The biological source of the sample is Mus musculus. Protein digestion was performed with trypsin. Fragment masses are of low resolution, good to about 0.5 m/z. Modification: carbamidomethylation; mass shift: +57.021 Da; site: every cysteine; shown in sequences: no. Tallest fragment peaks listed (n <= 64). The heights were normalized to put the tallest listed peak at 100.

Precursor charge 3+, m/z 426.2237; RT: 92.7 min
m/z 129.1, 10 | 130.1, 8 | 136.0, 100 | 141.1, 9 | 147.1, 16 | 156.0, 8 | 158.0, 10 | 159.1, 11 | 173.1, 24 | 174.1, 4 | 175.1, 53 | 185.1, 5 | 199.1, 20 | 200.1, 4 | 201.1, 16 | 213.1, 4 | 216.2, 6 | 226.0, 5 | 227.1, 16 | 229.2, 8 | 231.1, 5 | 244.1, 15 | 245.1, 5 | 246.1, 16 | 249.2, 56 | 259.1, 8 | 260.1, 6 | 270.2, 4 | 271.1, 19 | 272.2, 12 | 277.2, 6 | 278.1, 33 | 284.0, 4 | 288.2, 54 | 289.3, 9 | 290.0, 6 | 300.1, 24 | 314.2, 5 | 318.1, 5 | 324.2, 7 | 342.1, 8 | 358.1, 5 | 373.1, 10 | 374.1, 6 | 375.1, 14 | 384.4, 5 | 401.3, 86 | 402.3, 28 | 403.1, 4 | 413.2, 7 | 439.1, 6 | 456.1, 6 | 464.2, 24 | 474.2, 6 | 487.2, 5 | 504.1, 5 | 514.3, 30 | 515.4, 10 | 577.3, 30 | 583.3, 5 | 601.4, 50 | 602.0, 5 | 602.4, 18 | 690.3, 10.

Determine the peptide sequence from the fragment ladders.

Precursor record: m/z 426.2237 | charge 3+ | neutral mass 1275.649 Da.

Take water plus a proton (19.018) as the start and read the y series from the C-terminus:
y1 175.1: +156.1 = R
y2 288.2: +113.1 = L/I
y3 401.3: +113.1 = L/I
y4 514.3: +113.0 = L/I
y5 601.4: +87.1 = S
Difference between MH+ and the last y ion: 675.3 = an unresolved gap

Reading the b ions from the N-terminus, with a proton (1.007) as the start:
b2 246.1: +245.1 = maybe M + N; order not shown
b3 375.1: +129.0 = E
b4 504.1: +129.0 = E

Across the two ladders, b 504.1 to the complement of y 601.4: 172.2 = maybe A + T, or D + G; order not shown

Reading, N- to C-terminus: <245.1>EE<172.2>SLLLR (unresolved stretches are given as masses). I and L are not distinguished.

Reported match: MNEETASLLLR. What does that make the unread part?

245.1 Da is MN, whose residues add up to 245.083.
172.2 Da is TA, whose residues add up to 172.085.
Whole peptide: calculated 1275.649 Da, measured 1275.649.

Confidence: 99%
Interpreted peaks:
175.1: y_1
288.2: y_2
401.3: y_3
201.1: y_3++
514.3: y_4
601.4: y_5
246.1: b_2
375.1: b_3
504.1: b_4
158.0: y_1-NH3
270.2: y_2-H2O
358.1: b_3-NH3
487.2: b_4-NH3
373.1: b_7-H2O++
402.3: y_3 13C
515.4: y_4 13C